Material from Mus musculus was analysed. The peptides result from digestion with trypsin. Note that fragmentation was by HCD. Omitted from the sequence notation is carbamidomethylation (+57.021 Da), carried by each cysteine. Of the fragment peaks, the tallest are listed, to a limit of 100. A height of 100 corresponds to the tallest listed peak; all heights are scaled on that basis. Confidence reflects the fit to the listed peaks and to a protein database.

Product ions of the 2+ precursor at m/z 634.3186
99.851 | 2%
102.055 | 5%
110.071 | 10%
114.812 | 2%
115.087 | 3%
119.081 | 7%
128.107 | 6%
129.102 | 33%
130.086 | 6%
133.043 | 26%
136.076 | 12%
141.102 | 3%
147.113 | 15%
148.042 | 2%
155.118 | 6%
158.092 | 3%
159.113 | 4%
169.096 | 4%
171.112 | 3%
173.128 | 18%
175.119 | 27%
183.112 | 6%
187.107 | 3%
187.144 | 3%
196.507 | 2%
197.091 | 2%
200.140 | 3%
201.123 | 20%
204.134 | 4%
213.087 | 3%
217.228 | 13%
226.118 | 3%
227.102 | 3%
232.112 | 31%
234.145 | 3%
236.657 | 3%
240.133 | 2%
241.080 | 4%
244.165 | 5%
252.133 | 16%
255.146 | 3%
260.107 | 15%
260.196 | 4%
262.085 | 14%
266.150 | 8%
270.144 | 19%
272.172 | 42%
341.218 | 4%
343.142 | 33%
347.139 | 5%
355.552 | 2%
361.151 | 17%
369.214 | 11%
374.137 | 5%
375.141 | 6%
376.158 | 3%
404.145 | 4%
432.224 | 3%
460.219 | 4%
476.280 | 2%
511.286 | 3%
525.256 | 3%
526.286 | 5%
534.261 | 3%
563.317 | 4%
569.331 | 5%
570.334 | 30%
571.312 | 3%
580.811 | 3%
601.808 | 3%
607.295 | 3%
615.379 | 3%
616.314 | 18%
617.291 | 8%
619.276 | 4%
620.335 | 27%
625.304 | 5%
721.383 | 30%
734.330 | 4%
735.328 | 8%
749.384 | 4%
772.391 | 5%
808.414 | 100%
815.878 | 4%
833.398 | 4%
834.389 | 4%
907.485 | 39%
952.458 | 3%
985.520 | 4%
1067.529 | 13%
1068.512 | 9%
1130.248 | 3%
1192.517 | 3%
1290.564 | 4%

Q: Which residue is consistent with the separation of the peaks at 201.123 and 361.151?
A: For a gap of 160.028, the match is cysteine (C) with carbamidomethylation, with residue mass 160.031.

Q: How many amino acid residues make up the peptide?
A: A total of 12 residues.

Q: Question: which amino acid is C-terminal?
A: The residue is arginine (R).

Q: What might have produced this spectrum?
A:
- VTCVSTGSTTVR (99%)

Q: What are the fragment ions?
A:
  808.414 y8
  907.485 y9
  343.142 b3-18
  721.383 y7
  620.335 y6
  175.119 y1
  133.043 imm(C(cam))
  201.123 b2
  173.128 a2
  361.151 b3
  183.112 b2-18
  347.139 internal CVS
  460.219 b4
  563.317 y5
  158.092 y1-17
  432.224 a4
  534.261 y10^2+
  525.256 y10-18^2+
  476.280 y4

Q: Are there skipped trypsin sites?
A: Zero.

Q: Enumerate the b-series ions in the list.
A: b2, b3 and b4.

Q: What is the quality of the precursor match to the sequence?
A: The theoretical value, m/z 634.3192, yields a relative error of -0.9 ppm.

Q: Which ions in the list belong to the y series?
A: y1, y4, y5, y6, y7, y8, y9 and y10.